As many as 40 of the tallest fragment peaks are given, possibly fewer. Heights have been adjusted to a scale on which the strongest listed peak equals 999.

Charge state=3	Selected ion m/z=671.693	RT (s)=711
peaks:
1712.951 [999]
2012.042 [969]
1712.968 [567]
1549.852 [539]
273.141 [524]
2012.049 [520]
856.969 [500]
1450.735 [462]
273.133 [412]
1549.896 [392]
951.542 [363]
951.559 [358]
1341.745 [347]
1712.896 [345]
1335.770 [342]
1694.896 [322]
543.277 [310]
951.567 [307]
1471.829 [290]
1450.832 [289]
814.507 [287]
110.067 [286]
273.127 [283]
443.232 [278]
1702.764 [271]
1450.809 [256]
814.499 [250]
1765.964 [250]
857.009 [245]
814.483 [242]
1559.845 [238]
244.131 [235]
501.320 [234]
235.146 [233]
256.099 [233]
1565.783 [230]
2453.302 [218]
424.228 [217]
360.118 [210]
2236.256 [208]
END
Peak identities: {"y4": 501.320, "y7": 814.483, "y8": 951.542, "y12": 1335.770, "y13": 1450.809, "y14": 1549.852, "y15": 1712.896, "y15++": 856.969, "y15-H2O": 1694.896, "a2": 273.133}
Peptide: NWYVDGVEVHNAKTKPR (90%)
Modified residues: none
Molecular formula: C90H137N27O26
Cleavages seen: 7 of 16
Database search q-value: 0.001
Measured neutral mass: 2012.057 Da

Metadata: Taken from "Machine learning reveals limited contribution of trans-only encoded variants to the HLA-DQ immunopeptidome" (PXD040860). The sample is from Homo sapiens. These are peptides measured without any protease digest. The spectra were recorded on TripleTOF 5600.